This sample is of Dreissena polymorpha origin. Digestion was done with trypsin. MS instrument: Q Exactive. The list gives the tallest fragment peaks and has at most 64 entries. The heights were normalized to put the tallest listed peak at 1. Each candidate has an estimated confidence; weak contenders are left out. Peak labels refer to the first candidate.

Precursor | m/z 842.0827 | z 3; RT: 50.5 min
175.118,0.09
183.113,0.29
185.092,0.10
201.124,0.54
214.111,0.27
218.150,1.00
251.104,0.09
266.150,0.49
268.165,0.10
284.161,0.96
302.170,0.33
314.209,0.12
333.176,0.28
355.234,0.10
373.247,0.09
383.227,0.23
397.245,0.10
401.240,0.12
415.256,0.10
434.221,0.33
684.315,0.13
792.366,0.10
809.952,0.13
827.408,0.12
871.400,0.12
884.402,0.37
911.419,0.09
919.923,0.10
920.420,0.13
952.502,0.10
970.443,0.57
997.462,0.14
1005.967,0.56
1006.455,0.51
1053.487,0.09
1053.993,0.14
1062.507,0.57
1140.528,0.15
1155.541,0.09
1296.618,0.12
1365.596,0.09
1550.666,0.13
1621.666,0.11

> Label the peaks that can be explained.
m/z 218.150: y2 +AK
m/z 333.176: y3 +D
m/z 434.221: y4 +T
m/z 684.315: y6 +SY
m/z 1140.528: y10
m/z 1296.618: y11 +R
m/z 884.402: y16(2+)
m/z 919.923: y17(2+) +A
m/z 970.443: y18(2+) +T
m/z 1005.967: y19(2+) +A
m/z 1062.507: y20(2+) +L
m/z 201.124: b2 +VT
m/z 302.170: b3 +T
m/z 401.240: b4 +V
m/z 911.419: y17-17(2+)
m/z 997.462: y19-17(2+)
m/z 1053.487: y20-18(2+)
m/z 1053.993: y20-17(2+)
m/z 183.113: b2-18
m/z 284.161: b3-18
m/z 383.227: b4-18
m/z 373.247: a4
m/z 251.104: internal-SY
m/z 314.209: internal-TVL
m/z 415.256: internal-TTVL
m/z 920.420: y17(2+) isotope

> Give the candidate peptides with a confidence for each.
VTTVLATAGQGNDRPMEVSYTDAK 0.99

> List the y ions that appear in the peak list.
y2, y3, y4, y6, y10, y11, y16, y17, y18, y19 and y20.

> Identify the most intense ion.
m/z 218.150 is labelled y2, which refers to the last 2 residues (AK), charge 1+.

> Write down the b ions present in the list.
b2, b3 and b4.

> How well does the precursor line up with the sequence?
m/z (calc) = 842.0831; error = -0.5 ppm.